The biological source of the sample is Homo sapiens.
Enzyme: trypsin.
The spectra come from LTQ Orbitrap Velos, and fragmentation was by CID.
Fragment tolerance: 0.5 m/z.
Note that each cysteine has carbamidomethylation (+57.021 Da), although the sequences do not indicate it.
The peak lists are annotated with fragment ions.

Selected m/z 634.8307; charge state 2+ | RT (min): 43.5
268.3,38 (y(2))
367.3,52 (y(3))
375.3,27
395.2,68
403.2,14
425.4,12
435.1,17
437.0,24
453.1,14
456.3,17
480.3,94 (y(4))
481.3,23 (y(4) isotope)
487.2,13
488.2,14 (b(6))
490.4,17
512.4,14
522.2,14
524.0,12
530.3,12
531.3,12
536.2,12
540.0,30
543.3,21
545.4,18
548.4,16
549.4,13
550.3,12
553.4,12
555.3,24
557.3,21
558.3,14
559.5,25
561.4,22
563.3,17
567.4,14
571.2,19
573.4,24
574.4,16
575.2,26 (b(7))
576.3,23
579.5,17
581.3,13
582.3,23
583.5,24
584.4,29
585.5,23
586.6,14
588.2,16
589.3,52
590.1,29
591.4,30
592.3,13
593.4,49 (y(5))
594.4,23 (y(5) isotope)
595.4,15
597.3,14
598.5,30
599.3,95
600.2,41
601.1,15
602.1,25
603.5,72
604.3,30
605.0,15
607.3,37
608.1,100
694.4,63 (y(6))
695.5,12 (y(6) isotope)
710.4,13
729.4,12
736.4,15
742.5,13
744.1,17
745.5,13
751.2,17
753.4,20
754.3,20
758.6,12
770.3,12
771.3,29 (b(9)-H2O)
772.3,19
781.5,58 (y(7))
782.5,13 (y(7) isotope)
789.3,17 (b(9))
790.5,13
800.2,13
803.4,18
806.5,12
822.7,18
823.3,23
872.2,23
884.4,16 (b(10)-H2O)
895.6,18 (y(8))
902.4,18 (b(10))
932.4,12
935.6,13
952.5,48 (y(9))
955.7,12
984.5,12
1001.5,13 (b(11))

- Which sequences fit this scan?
  DGGSGNSTIIVSR[Label:13C(6)] - 99%

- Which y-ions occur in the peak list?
  y2, y3, y4, y5, y6, y7, y8 and y9.

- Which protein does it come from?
  E3 ubiquitin-protein ligase HUWE1 (HUWE1, Q7Z6Z7), residues 2359 to 2371.

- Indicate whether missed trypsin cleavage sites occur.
  No.